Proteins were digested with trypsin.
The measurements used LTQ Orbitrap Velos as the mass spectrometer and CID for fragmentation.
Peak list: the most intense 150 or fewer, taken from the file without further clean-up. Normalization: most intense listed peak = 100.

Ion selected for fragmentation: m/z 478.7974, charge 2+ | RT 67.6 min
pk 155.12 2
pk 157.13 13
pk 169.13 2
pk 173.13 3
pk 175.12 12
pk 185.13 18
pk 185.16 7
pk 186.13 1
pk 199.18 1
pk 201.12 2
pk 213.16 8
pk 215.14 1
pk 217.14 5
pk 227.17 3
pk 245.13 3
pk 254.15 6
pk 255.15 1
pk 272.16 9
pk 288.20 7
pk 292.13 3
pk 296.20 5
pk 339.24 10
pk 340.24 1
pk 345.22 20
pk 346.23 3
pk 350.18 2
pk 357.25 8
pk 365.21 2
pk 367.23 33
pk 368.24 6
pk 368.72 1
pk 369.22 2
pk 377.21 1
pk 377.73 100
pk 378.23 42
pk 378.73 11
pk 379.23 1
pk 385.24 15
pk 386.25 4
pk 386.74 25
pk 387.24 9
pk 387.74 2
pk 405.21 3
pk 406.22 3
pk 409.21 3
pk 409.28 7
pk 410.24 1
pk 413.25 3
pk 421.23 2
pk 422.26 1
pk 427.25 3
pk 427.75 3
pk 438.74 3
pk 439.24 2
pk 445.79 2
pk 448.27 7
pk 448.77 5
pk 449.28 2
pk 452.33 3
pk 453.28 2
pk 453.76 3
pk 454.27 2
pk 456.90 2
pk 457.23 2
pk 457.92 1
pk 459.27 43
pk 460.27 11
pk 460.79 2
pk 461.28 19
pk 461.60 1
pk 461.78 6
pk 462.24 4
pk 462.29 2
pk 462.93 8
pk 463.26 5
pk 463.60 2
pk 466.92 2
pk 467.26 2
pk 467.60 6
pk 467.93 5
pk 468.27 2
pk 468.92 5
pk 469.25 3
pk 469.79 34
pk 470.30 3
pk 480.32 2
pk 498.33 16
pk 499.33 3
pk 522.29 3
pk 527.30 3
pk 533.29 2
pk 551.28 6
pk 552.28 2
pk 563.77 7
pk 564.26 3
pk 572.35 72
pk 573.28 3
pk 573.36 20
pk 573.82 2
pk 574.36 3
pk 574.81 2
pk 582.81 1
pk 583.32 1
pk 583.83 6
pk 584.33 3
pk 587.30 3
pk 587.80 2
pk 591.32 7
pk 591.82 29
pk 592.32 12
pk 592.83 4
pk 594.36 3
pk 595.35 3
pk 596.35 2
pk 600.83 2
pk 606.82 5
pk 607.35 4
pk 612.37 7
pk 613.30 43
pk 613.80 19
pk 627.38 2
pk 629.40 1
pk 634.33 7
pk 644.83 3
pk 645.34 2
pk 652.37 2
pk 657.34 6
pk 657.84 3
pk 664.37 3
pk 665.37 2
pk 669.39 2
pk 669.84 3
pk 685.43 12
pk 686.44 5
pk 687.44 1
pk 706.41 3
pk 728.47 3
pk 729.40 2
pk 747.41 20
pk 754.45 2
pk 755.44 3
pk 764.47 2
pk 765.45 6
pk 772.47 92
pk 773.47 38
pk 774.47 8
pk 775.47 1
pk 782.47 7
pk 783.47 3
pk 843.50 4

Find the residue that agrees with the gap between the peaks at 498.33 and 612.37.
Measured gap 114.04 versus residue mass 114.04: a match to asparagine (N).

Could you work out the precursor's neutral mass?
Using (m/z − 1.00728) × 2, the mass is 955.580 Da.

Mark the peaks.
y(1) +R (175.12); y(2) +I (288.20); y(3) +G (345.22); y(4) +N (459.27); y(5) +L (572.35); y(6) +I (685.43); y(7) +S (772.47); y(7)(2+) (386.74); y(8) +A (843.50); b(2) +LA (185.13); b(3) +S (272.16); b(4) +I (385.24); b(5) +L (498.33); b(6) +N (612.37); b(7) +G (669.39); b(8) +I (782.47); y(7)-18 (754.45); y(7)-17 (755.44); y(7)-18(2+) (377.73); y(8)-18(2+) (413.25); b(3)-18 (254.15); b(4)-18 (367.23); b(6)-18 (594.36); b(6)-17 (595.35); b(7)-17 (652.37); b(8)-17 (765.45); a(2) (157.13); a(4) (357.25); precursor-18(2+) (469.79); internal-SI-28 (173.13); internal-IL-28 (199.18); internal-SI (201.12); internal-IL (227.17); b(2) iso1 (186.13); b(3)-18 iso1 (255.15); y(3) iso1 (346.23); b(4)-18 iso1 (368.24); y(7)-18(2+) iso1 (378.23); y(7)-18(2+) iso2 (378.73); y(7)-18(2+) iso3 (379.23); b(4) iso1 (386.25); y(7)(2+) iso1 (387.24); y(7)(2+) iso2 (387.74); y(4) iso1 (460.27); precursor-18(2+) iso1 (470.30); b(5) iso1 (499.33); y(5) iso1 (573.36); y(5) iso2 (574.36); b(6)-17 iso1 (596.35); y(6) iso1 (686.44); y(6) iso2 (687.44); y(7) iso1 (773.47); y(7) iso2 (774.47); y(7) iso3 (775.47); b(8) iso1 (783.47)

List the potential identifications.
LASILNGIR
Reliability: 99%
Alternative assignments: nothing close

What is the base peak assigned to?
m/z 377.73 represents y(7)-18(2+), namely the last 7 residues (SILNGIR), charge 2+ after loss of water.

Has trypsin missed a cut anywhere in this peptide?
Zero missed sites.

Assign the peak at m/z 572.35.
The ion y(5) accounts for m/z 572.35: the last 5 residues (LNGIR), charge 1+.

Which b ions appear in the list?
b2, b3, b4, b5, b6, b7 and b8.